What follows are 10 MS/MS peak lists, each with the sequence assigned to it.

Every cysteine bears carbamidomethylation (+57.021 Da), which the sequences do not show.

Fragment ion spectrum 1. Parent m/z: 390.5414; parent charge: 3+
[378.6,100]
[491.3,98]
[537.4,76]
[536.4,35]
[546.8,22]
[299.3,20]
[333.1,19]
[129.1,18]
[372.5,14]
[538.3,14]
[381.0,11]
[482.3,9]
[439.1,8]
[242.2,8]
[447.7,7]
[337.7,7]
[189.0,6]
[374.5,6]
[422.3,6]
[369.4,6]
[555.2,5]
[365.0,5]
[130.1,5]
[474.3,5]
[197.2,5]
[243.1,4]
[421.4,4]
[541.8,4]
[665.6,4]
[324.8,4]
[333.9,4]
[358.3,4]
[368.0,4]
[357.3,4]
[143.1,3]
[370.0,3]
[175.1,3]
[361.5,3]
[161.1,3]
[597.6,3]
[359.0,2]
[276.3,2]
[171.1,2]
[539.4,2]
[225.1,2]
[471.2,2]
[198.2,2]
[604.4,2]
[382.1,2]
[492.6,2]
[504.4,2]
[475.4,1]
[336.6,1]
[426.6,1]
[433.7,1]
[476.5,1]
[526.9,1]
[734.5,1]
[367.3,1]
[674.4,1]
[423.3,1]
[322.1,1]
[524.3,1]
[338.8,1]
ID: STSCHPILVR
Estimated confidence: 98%
Calculated mass: 1168.6023 Da
Explained intensity: 27%
Bonds covered: 6 of 9
Observed mass: 1168.602 Da
Ion assignments:
[378.6,100] (unknown)
[491.3,98] (y8^2+)
[537.4,76] (unknown)
[536.4,35] (unknown)
[546.8,22] (unknown)
[299.3,20] (y5^2+)
[333.1,19] (unknown)
[129.1,18] (unknown)
[372.5,14] (unknown)
[538.3,14] (unknown)
[381.0,11] (unknown)
[482.3,9] (y4-H2O or y8-H2O^2+)
[439.1,8] (unknown)
[242.2,8] (unknown)
[447.7,7] (y7^2+)
[337.7,7] (unknown)
[189.0,6] (b2)
[374.5,6] (unknown)
[422.3,6] (unknown)
[369.4,6] (unknown)
[555.2,5] (b5-H2O)
[365.0,5] (unknown)
[130.1,5] (unknown)
[474.3,5] (unknown)
[197.2,5] (unknown)
[243.1,4] (unknown)
[421.4,4] (unknown)
[541.8,4] (y9^2+)
[665.6,4] (unknown)
[324.8,4] (unknown)
[333.9,4] (unknown)
[358.3,4] (unknown)
[368.0,4] (y6^2+)
[357.3,4] (unknown)
[143.1,3] (unknown)
[370.0,3] (unknown)
[175.1,3] (y1)
[361.5,3] (unknown)
[161.1,3] (a2)
[597.6,3] (unknown)
[359.0,2] (unknown)
[276.3,2] (b3)
[171.1,2] (b2-H2O)
[539.4,2] (unknown)
[225.1,2] (unknown)
[471.2,2] (unknown)
[198.2,2] (unknown)
[604.4,2] (unknown)
[382.1,2] (unknown)
[492.6,2] (unknown)
[504.4,2] (unknown)
[475.4,1] (unknown)
[336.6,1] (unknown)
[426.6,1] (unknown)
[433.7,1] (unknown)
[476.5,1] (unknown)
[526.9,1] (unknown)
[734.5,1] (unknown)
[367.3,1] (unknown)
[674.4,1] (unknown)
[423.3,1] (unknown)
[322.1,1] (unknown)
[524.3,1] (unknown)
[338.8,1] (unknown)

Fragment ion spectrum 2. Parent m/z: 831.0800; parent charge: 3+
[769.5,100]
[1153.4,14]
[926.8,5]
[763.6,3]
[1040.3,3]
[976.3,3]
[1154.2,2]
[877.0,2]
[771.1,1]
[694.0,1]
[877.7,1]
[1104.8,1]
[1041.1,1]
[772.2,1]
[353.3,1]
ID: SVPEGAVVCNVEHHVGDRGVFAR
Estimated confidence: 90%
Calculated mass: 2490.2186 Da
Explained intensity: 89%
Bonds covered: 4 of 22
Observed mass: 2490.218 Da
Ion assignments:
[769.5,100] (y21^3+)
[1153.4,14] (y21^2+)
[926.8,5] (y16^2+)
[763.6,3] (unknown)
[1040.3,3] (y19^2+)
[976.3,3] (y9)
[1154.2,2] (unknown)
[877.0,2] (unknown)
[771.1,1] (unknown)
[694.0,1] (unknown)
[877.7,1] (unknown)
[1104.8,1] (unknown)
[1041.1,1] (unknown)
[772.2,1] (unknown)
[353.3,1] (unknown)

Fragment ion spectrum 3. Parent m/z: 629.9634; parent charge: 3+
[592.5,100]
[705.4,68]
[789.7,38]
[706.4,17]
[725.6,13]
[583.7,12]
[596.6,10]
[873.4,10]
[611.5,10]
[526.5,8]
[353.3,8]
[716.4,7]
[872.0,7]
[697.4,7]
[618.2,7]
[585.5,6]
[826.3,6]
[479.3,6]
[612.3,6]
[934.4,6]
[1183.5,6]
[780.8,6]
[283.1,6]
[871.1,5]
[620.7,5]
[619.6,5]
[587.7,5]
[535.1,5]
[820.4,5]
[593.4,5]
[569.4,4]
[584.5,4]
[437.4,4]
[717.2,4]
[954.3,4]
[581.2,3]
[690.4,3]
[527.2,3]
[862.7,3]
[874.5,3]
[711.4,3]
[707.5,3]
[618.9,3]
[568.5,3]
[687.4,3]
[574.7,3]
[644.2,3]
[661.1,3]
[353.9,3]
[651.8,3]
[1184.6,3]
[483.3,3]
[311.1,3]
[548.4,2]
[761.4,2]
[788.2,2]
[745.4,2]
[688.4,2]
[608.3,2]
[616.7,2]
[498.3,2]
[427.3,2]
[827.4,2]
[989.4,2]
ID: FYKEEEKNDPEFANK
Estimated confidence: 99%
Calculated mass: 1886.8687 Da
Explained intensity: 58%
Bonds covered: 9 of 14
Observed mass: 1886.868 Da
Ion assignments:
[592.5,100] (b9^2+)
[705.4,68] (y6 or b11^2+)
[789.7,38] (y13^2+)
[706.4,17] (unknown)
[725.6,13] (y12^2+)
[583.7,12] (b9-NH3^2+ or b9-H2O^2+)
[596.6,10] (y10^2+)
[873.4,10] (unknown)
[611.5,10] (unknown)
[526.5,8] (unknown)
[353.3,8] (unknown)
[716.4,7] (unknown)
[872.0,7] (unknown)
[697.4,7] (b5)
[618.2,7] (unknown)
[585.5,6] (unknown)
[826.3,6] (b6)
[479.3,6] (y4)
[612.3,6] (unknown)
[934.4,6] (y8)
[1183.5,6] (b9)
[780.8,6] (unknown)
[283.1,6] (a2)
[871.1,5] (unknown)
[620.7,5] (unknown)
[619.6,5] (unknown)
[587.7,5] (unknown)
[535.1,5] (unknown)
[820.4,5] (y7)
[593.4,5] (unknown)
[569.4,4] (unknown)
[584.5,4] (unknown)
[437.4,4] (unknown)
[717.2,4] (unknown)
[954.3,4] (unknown)
[581.2,3] (unknown)
[690.4,3] (unknown)
[527.2,3] (unknown)
[862.7,3] (unknown)
[874.5,3] (unknown)
[711.4,3] (unknown)
[707.5,3] (unknown)
[618.9,3] (unknown)
[568.5,3] (unknown)
[687.4,3] (unknown)
[574.7,3] (unknown)
[644.2,3] (unknown)
[661.1,3] (unknown)
[353.9,3] (unknown)
[651.8,3] (unknown)
[1184.6,3] (b9 isotope)
[483.3,3] (unknown)
[311.1,3] (b2)
[548.4,2] (unknown)
[761.4,2] (unknown)
[788.2,2] (unknown)
[745.4,2] (unknown)
[688.4,2] (unknown)
[608.3,2] (y5)
[616.7,2] (unknown)
[498.3,2] (unknown)
[427.3,2] (unknown)
[827.4,2] (b6 isotope)
[989.4,2] (unknown)

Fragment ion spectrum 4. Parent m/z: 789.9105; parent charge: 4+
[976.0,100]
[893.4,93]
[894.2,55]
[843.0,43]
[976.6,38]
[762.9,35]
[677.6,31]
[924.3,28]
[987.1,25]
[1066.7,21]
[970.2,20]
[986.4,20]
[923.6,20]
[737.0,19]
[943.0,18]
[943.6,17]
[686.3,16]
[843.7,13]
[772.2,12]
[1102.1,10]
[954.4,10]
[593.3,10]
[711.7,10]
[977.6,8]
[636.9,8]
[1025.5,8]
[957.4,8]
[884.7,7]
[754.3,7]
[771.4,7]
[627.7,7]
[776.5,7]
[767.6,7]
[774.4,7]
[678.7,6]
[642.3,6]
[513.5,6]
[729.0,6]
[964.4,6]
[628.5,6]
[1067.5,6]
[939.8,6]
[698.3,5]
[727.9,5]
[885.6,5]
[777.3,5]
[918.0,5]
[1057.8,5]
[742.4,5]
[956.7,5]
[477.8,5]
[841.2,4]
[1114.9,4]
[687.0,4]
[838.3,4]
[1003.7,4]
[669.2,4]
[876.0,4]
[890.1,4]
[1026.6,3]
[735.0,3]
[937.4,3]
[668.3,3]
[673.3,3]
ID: ACGVTRPVIACSVTSNEASNLRDPINNLK
Estimated confidence: 99%
Calculated mass: 3155.5816 Da
Explained intensity: 45%
Bonds covered: 8 of 28
Observed mass: 3155.613 Da
Ion assignments:
[976.0,100] (y27^3+)
[893.4,93] (y16^2+)
[894.2,55] (unknown)
[843.0,43] (y15^2+)
[976.6,38] (unknown)
[762.9,35] (unknown)
[677.6,31] (unknown)
[924.3,28] (unknown)
[987.1,25] (unknown)
[1066.7,21] (y19^2+)
[970.2,20] (unknown)
[986.4,20] (y18^2+)
[923.6,20] (unknown)
[737.0,19] (b14^2+)
[943.0,18] (y17^2+)
[943.6,17] (unknown)
[686.3,16] (b13^2+)
[843.7,13] (unknown)
[772.2,12] (unknown)
[1102.1,10] (y20^2+)
[954.4,10] (b9)
[593.3,10] (b11^2+)
[711.7,10] (y19^3+)
[977.6,8] (unknown)
[636.9,8] (b12^2+)
[1025.5,8] (b10)
[957.4,8] (unknown)
[884.7,7] (unknown)
[754.3,7] (unknown)
[771.4,7] (unknown)
[627.7,7] (unknown)
[776.5,7] (unknown)
[767.6,7] (unknown)
[774.4,7] (unknown)
[678.7,6] (unknown)
[642.3,6] (unknown)
[513.5,6] (unknown)
[729.0,6] (unknown)
[964.4,6] (unknown)
[628.5,6] (unknown)
[1067.5,6] (unknown)
[939.8,6] (unknown)
[698.3,5] (unknown)
[727.9,5] (unknown)
[885.6,5] (unknown)
[777.3,5] (unknown)
[918.0,5] (unknown)
[1057.8,5] (unknown)
[742.4,5] (b7)
[956.7,5] (unknown)
[477.8,5] (unknown)
[841.2,4] (unknown)
[1114.9,4] (unknown)
[687.0,4] (unknown)
[838.3,4] (unknown)
[1003.7,4] (unknown)
[669.2,4] (unknown)
[876.0,4] (unknown)
[890.1,4] (unknown)
[1026.6,3] (b10 isotope)
[735.0,3] (unknown)
[937.4,3] (unknown)
[668.3,3] (unknown)
[673.3,3] (unknown)

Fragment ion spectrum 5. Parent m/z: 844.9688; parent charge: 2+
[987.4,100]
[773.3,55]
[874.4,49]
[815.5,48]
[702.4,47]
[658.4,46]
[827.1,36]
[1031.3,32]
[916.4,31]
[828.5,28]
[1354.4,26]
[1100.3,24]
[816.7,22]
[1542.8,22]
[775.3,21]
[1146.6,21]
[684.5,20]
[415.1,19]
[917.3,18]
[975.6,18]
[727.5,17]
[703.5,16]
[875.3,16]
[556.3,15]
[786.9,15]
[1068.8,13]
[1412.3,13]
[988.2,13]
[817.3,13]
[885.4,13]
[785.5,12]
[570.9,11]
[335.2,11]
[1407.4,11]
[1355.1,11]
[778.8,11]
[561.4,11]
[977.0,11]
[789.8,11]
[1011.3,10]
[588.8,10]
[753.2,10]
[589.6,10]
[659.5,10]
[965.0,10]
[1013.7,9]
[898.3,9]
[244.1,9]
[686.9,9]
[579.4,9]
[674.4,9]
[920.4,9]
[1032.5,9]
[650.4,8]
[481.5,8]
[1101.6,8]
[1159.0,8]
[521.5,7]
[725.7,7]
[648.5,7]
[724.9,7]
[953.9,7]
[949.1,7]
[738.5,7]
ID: AFGAELILTDPLLGMK
Estimated confidence: 99%
Calculated mass: 1687.9219 Da
Explained intensity: 48%
Bonds covered: 7 of 15
Observed mass: 1687.923 Da
Ion assignments:
[987.4,100] (y9)
[773.3,55] (y7)
[874.4,49] (y8)
[815.5,48] (b8)
[702.4,47] (b7)
[658.4,46] (y6)
[827.1,36] (unknown)
[1031.3,32] (b10)
[916.4,31] (b9)
[828.5,28] (unknown)
[1354.4,26] (unknown)
[1100.3,24] (unknown)
[816.7,22] (b8 isotope)
[1542.8,22] (b15)
[775.3,21] (unknown)
[1146.6,21] (unknown)
[684.5,20] (unknown)
[415.1,19] (unknown)
[917.3,18] (b9 isotope)
[975.6,18] (unknown)
[727.5,17] (unknown)
[703.5,16] (b7 isotope)
[875.3,16] (y8 isotope)
[556.3,15] (unknown)
[786.9,15] (unknown)
[1068.8,13] (unknown)
[1412.3,13] (unknown)
[988.2,13] (unknown)
[817.3,13] (unknown)
[885.4,13] (unknown)
[785.5,12] (unknown)
[570.9,11] (unknown)
[335.2,11] (y3)
[1407.4,11] (unknown)
[1355.1,11] (unknown)
[778.8,11] (unknown)
[561.4,11] (y5)
[977.0,11] (unknown)
[789.8,11] (unknown)
[1011.3,10] (unknown)
[588.8,10] (unknown)
[753.2,10] (unknown)
[589.6,10] (unknown)
[659.5,10] (y6 isotope)
[965.0,10] (unknown)
[1013.7,9] (unknown)
[898.3,9] (b9-H2O)
[244.1,9] (unknown)
[686.9,9] (unknown)
[579.4,9] (unknown)
[674.4,9] (a7)
[920.4,9] (unknown)
[1032.5,9] (unknown)
[650.4,8] (unknown)
[481.5,8] (unknown)
[1101.6,8] (unknown)
[1159.0,8] (unknown)
[521.5,7] (unknown)
[725.7,7] (unknown)
[648.5,7] (unknown)
[724.9,7] (unknown)
[953.9,7] (unknown)
[949.1,7] (unknown)
[738.5,7] (unknown)

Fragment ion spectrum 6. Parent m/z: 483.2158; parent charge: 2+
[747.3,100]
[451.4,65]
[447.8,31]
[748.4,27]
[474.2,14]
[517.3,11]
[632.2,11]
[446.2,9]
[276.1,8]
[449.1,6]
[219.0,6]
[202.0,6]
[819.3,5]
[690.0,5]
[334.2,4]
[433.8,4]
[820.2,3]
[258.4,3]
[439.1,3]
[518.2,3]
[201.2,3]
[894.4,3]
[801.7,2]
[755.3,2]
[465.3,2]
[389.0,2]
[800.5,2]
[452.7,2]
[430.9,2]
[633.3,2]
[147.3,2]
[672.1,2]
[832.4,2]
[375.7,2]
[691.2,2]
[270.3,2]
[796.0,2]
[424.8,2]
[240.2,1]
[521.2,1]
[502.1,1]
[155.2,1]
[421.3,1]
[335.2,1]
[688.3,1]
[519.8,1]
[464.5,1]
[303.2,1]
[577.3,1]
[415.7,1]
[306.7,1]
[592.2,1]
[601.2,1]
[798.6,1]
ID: AM[Oxidation]DDAGLEK
Estimated confidence: 99%
Calculated mass: 964.4172 Da
Explained intensity: 64%
Bonds covered: 7 of 8
Observed mass: 964.417 Da
Ion assignments:
[747.3,100] (y7)
[451.4,65] (unknown)
[447.8,31] (y8^2+)
[748.4,27] (y7 isotope)
[474.2,14] (parent-H2O^2+)
[517.3,11] (y5)
[632.2,11] (y6)
[446.2,9] (y4)
[276.1,8] (y2)
[449.1,6] (b4)
[219.0,6] (b2)
[202.0,6] (unknown)
[819.3,5] (b8)
[690.0,5] (unknown)
[334.2,4] (b3)
[433.8,4] (unknown)
[820.2,3] (b8 isotope)
[258.4,3] (unknown)
[439.1,3] (unknown)
[518.2,3] (y5 isotope)
[201.2,3] (unknown)
[894.4,3] (y8)
[801.7,2] (unknown)
[755.3,2] (unknown)
[465.3,2] (unknown)
[389.0,2] (unknown)
[800.5,2] (unknown)
[452.7,2] (unknown)
[430.9,2] (unknown)
[633.3,2] (y6 isotope)
[147.3,2] (unknown)
[672.1,2] (unknown)
[832.4,2] (unknown)
[375.7,2] (unknown)
[691.2,2] (unknown)
[270.3,2] (unknown)
[796.0,2] (unknown)
[424.8,2] (unknown)
[240.2,1] (unknown)
[521.2,1] (unknown)
[502.1,1] (unknown)
[155.2,1] (unknown)
[421.3,1] (unknown)
[335.2,1] (unknown)
[688.3,1] (unknown)
[519.8,1] (unknown)
[464.5,1] (unknown)
[303.2,1] (unknown)
[577.3,1] (unknown)
[415.7,1] (unknown)
[306.7,1] (unknown)
[592.2,1] (unknown)
[601.2,1] (unknown)
[798.6,1] (unknown)

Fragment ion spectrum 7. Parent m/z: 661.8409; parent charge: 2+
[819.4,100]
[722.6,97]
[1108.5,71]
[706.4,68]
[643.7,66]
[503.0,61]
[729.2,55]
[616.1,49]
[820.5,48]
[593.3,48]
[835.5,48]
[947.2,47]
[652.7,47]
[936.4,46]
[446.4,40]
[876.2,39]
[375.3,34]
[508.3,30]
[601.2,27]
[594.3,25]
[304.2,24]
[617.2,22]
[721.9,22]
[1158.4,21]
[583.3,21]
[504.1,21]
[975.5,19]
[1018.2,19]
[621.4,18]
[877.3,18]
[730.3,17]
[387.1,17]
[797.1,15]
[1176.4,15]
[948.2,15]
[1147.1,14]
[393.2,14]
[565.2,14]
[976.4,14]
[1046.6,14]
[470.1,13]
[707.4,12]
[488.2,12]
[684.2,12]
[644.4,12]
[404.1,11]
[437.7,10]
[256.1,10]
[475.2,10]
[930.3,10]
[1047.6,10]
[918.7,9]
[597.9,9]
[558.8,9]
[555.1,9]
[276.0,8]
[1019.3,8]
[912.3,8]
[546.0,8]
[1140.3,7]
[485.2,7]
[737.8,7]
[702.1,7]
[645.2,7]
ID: VDGDTITLDFVK
Estimated confidence: 99%
Calculated mass: 1321.6765 Da
Explained intensity: 35%
Bonds covered: 8 of 11
Observed mass: 1321.667 Da
Ion assignments:
[819.4,100] (unknown)
[722.6,97] (y6)
[1108.5,71] (y10)
[706.4,68] (unknown)
[643.7,66] (unknown)
[503.0,61] (unknown)
[729.2,55] (unknown)
[616.1,49] (unknown)
[820.5,48] (unknown)
[593.3,48] (unknown)
[835.5,48] (y7)
[947.2,47] (unknown)
[652.7,47] (parent-H2O^2+)
[936.4,46] (y8)
[446.4,40] (unknown)
[876.2,39] (unknown)
[375.3,34] (y3-H2O)
[508.3,30] (y4)
[601.2,27] (b6)
[594.3,25] (unknown)
[304.2,24] (unknown)
[617.2,22] (unknown)
[721.9,22] (unknown)
[1158.4,21] (b11-H2O)
[583.3,21] (b6-H2O)
[504.1,21] (unknown)
[975.5,19] (unknown)
[1018.2,19] (unknown)
[621.4,18] (y5)
[877.3,18] (unknown)
[730.3,17] (unknown)
[387.1,17] (b4)
[797.1,15] (unknown)
[1176.4,15] (b11)
[948.2,15] (unknown)
[1147.1,14] (unknown)
[393.2,14] (y3)
[565.2,14] (unknown)
[976.4,14] (unknown)
[1046.6,14] (unknown)
[470.1,13] (b5-H2O)
[707.4,12] (unknown)
[488.2,12] (b5)
[684.2,12] (b7-H2O)
[644.4,12] (unknown)
[404.1,11] (unknown)
[437.7,10] (unknown)
[256.1,10] (unknown)
[475.2,10] (unknown)
[930.3,10] (b9)
[1047.6,10] (unknown)
[918.7,9] (unknown)
[597.9,9] (unknown)
[558.8,9] (unknown)
[555.1,9] (unknown)
[276.0,8] (unknown)
[1019.3,8] (unknown)
[912.3,8] (b9-H2O)
[546.0,8] (y10-H2O^2+)
[1140.3,7] (unknown)
[485.2,7] (unknown)
[737.8,7] (unknown)
[702.1,7] (b7)
[645.2,7] (unknown)

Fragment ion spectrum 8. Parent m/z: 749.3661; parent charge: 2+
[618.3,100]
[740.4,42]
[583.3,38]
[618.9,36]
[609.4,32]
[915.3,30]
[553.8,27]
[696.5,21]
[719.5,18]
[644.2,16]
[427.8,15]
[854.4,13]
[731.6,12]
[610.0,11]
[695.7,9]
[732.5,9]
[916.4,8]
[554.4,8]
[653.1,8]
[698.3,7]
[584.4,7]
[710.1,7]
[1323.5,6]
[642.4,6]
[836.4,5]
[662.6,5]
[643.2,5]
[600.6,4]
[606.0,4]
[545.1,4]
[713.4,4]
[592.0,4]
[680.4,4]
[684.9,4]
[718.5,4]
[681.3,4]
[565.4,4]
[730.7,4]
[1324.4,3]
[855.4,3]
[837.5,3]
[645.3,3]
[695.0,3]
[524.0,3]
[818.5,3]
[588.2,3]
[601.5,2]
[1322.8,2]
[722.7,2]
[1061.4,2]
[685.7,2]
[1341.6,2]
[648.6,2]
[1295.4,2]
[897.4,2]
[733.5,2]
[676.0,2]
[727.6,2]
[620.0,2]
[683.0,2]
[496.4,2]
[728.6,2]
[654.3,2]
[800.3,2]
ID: FDEHDRDSAHLR
Estimated confidence: 99%
Calculated mass: 1496.6757 Da
Explained intensity: 60%
Bonds covered: 6 of 11
Observed mass: 1496.718 Da
Ion assignments:
[618.3,100] (y10^2+)
[740.4,42] (parent-H2O^2+)
[583.3,38] (y5)
[618.9,36] (unknown)
[609.4,32] (y10-H2O^2+)
[915.3,30] (b7)
[553.8,27] (y9^2+)
[696.5,21] (unknown)
[719.5,18] (unknown)
[644.2,16] (b5)
[427.8,15] (y7^2+)
[854.4,13] (y7)
[731.6,12] (unknown)
[610.0,11] (unknown)
[695.7,9] (unknown)
[732.5,9] (unknown)
[916.4,8] (b7 isotope)
[554.4,8] (unknown)
[653.1,8] (unknown)
[698.3,7] (y6)
[584.4,7] (y5 isotope)
[710.1,7] (unknown)
[1323.5,6] (b11)
[642.4,6] (unknown)
[836.4,5] (y7-H2O)
[662.6,5] (unknown)
[643.2,5] (unknown)
[600.6,4] (unknown)
[606.0,4] (unknown)
[545.1,4] (unknown)
[713.4,4] (unknown)
[592.0,4] (unknown)
[680.4,4] (unknown)
[684.9,4] (unknown)
[718.5,4] (unknown)
[681.3,4] (unknown)
[565.4,4] (unknown)
[730.7,4] (unknown)
[1324.4,3] (b11 isotope)
[855.4,3] (y7 isotope)
[837.5,3] (unknown)
[645.3,3] (b5 isotope)
[695.0,3] (unknown)
[524.0,3] (unknown)
[818.5,3] (unknown)
[588.2,3] (unknown)
[601.5,2] (unknown)
[1322.8,2] (unknown)
[722.7,2] (unknown)
[1061.4,2] (unknown)
[685.7,2] (unknown)
[1341.6,2] (unknown)
[648.6,2] (unknown)
[1295.4,2] (unknown)
[897.4,2] (b7-H2O)
[733.5,2] (unknown)
[676.0,2] (unknown)
[727.6,2] (unknown)
[620.0,2] (unknown)
[683.0,2] (unknown)
[496.4,2] (unknown)
[728.6,2] (unknown)
[654.3,2] (unknown)
[800.3,2] (b6)

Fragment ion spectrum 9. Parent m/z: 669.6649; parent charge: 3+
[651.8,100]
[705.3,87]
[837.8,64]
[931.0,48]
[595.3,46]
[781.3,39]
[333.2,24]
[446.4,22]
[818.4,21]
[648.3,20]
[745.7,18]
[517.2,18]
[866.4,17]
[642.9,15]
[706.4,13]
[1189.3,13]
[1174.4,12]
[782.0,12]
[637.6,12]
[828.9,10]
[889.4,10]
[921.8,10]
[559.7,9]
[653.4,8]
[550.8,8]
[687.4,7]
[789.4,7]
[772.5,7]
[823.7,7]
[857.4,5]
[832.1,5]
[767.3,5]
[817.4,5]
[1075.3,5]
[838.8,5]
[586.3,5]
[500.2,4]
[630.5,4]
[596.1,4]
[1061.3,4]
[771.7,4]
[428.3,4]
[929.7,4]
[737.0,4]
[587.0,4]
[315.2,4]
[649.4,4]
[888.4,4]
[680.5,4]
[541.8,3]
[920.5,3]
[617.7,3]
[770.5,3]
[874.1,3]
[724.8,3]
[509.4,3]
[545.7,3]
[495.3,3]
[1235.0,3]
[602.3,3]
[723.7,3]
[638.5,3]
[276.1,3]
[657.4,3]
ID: VKCEEELTEAIGMALGEK
Estimated confidence: 99%
Calculated mass: 2005.9700 Da
Explained intensity: 76%
Bonds covered: 10 of 17
Observed mass: 2005.973 Da
Ion assignments:
[651.8,100] (b11^2+)
[705.3,87] (y7)
[837.8,64] (b15^2+)
[931.0,48] (b17^2+)
[595.3,46] (b10^2+)
[781.3,39] (b14^2+)
[333.2,24] (y3)
[446.4,22] (y4)
[818.4,21] (y8)
[648.3,20] (y6)
[745.7,18] (b13^2+ or y14^2+)
[517.2,18] (y5 or b4)
[866.4,17] (b16^2+)
[642.9,15] (b11-H2O^2+)
[706.4,13] (y7 isotope)
[1189.3,13] (unknown)
[1174.4,12] (unknown)
[782.0,12] (unknown)
[637.6,12] (unknown)
[828.9,10] (b15-H2O^2+)
[889.4,10] (y9)
[921.8,10] (b17-H2O^2+)
[559.7,9] (b9^2+)
[653.4,8] (unknown)
[550.8,8] (unknown)
[687.4,7] (unknown)
[789.4,7] (unknown)
[772.5,7] (unknown)
[823.7,7] (unknown)
[857.4,5] (b16-H2O^2+)
[832.1,5] (unknown)
[767.3,5] (unknown)
[817.4,5] (unknown)
[1075.3,5] (unknown)
[838.8,5] (unknown)
[586.3,5] (b10-H2O^2+)
[500.2,4] (unknown)
[630.5,4] (unknown)
[596.1,4] (unknown)
[1061.3,4] (unknown)
[771.7,4] (unknown)
[428.3,4] (unknown)
[929.7,4] (unknown)
[737.0,4] (unknown)
[587.0,4] (unknown)
[315.2,4] (unknown)
[649.4,4] (y6 isotope)
[888.4,4] (b7)
[680.5,4] (b12^2+)
[541.8,3] (unknown)
[920.5,3] (unknown)
[617.7,3] (unknown)
[770.5,3] (unknown)
[874.1,3] (unknown)
[724.8,3] (unknown)
[509.4,3] (unknown)
[545.7,3] (unknown)
[495.3,3] (b8^2+)
[1235.0,3] (unknown)
[602.3,3] (unknown)
[723.7,3] (unknown)
[638.5,3] (unknown)
[276.1,3] (y2)
[657.4,3] (unknown)

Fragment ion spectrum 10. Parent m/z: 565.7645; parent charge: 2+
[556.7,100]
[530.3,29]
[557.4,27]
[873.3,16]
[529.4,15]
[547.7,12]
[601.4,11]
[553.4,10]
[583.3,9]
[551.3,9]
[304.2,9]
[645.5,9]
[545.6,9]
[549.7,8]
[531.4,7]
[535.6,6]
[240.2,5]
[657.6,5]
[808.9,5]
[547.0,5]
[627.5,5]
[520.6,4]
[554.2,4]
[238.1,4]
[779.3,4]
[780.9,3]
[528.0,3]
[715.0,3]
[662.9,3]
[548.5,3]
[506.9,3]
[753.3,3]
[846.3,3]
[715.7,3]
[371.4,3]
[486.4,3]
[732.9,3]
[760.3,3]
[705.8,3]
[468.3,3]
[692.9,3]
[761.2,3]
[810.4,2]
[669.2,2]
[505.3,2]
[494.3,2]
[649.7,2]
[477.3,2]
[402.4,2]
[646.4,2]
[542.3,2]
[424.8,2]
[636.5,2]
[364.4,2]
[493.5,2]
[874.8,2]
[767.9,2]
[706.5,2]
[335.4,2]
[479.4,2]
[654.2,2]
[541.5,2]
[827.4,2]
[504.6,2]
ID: EKLDDPEER
Estimated confidence: 99%
Calculated mass: 1129.5251 Da
Explained intensity: 50%
Bonds covered: 5 of 8
Observed mass: 1129.514 Da
Ion assignments:
[556.7,100] (parent-H2O^2+)
[530.3,29] (y4)
[557.4,27] (unknown)
[873.3,16] (y7)
[529.4,15] (unknown)
[547.7,12] (unknown)
[601.4,11] (b5)
[553.4,10] (unknown)
[583.3,9] (b5-H2O)
[551.3,9] (unknown)
[304.2,9] (y2)
[645.5,9] (y5)
[545.6,9] (unknown)
[549.7,8] (unknown)
[531.4,7] (y4 isotope)
[535.6,6] (unknown)
[240.2,5] (b2-H2O)
[657.6,5] (unknown)
[808.9,5] (unknown)
[547.0,5] (unknown)
[627.5,5] (unknown)
[520.6,4] (unknown)
[554.2,4] (unknown)
[238.1,4] (unknown)
[779.3,4] (unknown)
[780.9,3] (unknown)
[528.0,3] (unknown)
[715.0,3] (unknown)
[662.9,3] (unknown)
[548.5,3] (unknown)
[506.9,3] (unknown)
[753.3,3] (unknown)
[846.3,3] (unknown)
[715.7,3] (unknown)
[371.4,3] (b3)
[486.4,3] (b4)
[732.9,3] (unknown)
[760.3,3] (y6)
[705.8,3] (unknown)
[468.3,3] (b4-H2O)
[692.9,3] (unknown)
[761.2,3] (unknown)
[810.4,2] (b7-NH3)
[669.2,2] (unknown)
[505.3,2] (unknown)
[494.3,2] (unknown)
[649.7,2] (unknown)
[477.3,2] (unknown)
[402.4,2] (unknown)
[646.4,2] (y5 isotope)
[542.3,2] (unknown)
[424.8,2] (unknown)
[636.5,2] (unknown)
[364.4,2] (unknown)
[493.5,2] (unknown)
[874.8,2] (unknown)
[767.9,2] (unknown)
[706.5,2] (unknown)
[335.4,2] (unknown)
[479.4,2] (unknown)
[654.2,2] (unknown)
[541.5,2] (unknown)
[827.4,2] (b7)
[504.6,2] (unknown)

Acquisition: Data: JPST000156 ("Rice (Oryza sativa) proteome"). Sample source (organism): Oryza sativa. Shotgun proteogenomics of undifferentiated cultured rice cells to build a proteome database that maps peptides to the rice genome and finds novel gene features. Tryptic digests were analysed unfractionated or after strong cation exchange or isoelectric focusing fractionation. Enzymatic digestion was performed using trypsin. Mass spectrometer used: LTQ Orbitrap. Fragment m/z values are accurate only to about 0.5.